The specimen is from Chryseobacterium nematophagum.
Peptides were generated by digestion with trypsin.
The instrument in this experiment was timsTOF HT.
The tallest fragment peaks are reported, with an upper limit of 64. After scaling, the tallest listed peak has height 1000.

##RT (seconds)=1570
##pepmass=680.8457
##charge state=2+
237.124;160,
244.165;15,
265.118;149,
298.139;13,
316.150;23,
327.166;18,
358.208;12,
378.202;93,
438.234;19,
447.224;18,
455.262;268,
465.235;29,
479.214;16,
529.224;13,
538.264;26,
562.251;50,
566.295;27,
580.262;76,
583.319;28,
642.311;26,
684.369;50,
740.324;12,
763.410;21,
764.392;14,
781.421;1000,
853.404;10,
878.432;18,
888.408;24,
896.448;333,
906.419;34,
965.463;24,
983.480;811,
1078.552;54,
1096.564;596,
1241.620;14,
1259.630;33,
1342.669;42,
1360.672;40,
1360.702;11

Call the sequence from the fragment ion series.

In neutral form, the 2+ precursor at m/z 680.8457 has a mass of 1359.677 Da.

y fragments, read from the C-terminus, starting with one water and one proton (19.018):
y2 244.165: +225.147 = a gap (could be K + P, in either order)
y3 358.208: +114.043 = N
y4 455.262: +97.054 = P
y5 583.319: +128.057 = Q
y6 684.369: +101.050 = T
y7 781.421: +97.052 = P
y8 896.448: +115.027 = D
y9 983.480: +87.032 = S
y10 1096.564: +113.084 = L/I
y11 1259.630: +163.066 = Y
What is left from the last y ion to MH+: 101.05 = T

b series, N-terminal end first, starting from the mass of a proton (1.007):
b2 265.118: +264.111 = a gap (could be T + Y, in either order)
b3 378.202: +113.084 = L/I
b4 465.235: +87.033 = S
b5 580.262: +115.027 = D
b(n) 906.419: +326.157 = unidentified residues

Partial sequence: TYLSDPTQPN[225.147 Da]. L stands for leucine or isoleucine, which have the same mass.

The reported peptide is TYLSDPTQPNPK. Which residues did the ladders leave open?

- PK: calculated 225.148, observed 225.147
Whole peptide: calculated 1359.667 Da, measured 1359.677.

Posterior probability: 99%
Matched peaks: 244.165 = y2; 358.208 = y3; 455.262 = y4; 583.319 = y5; 684.369 = y6; 781.421 = y7; 896.448 = y8; 983.480 = y9; 1096.564 = y10; 1259.630 = y11; 265.118 = b2; 378.202 = b3; 465.235 = b4; 580.262 = b5; 906.419 = b8; 438.234 = y4-NH3; 566.295 = y5-NH3; 763.410 = y7-H2O; 764.392 = y7-NH3; 878.432 = y8-H2O; 965.463 = y9-H2O; 1078.552 = y10-H2O; 1241.620 = y11-H2O; 447.224 = b4-H2O; 562.251 = b5-H2O; 888.408 = b8-H2O; 237.124 = a2; 1360.672 = p; 298.139 = internal-LSD-H2O; 316.150 = internal-LSD; 327.166 = internal-PTQ; 479.214 = internal-YLSD; 538.264 = internal-PTQPN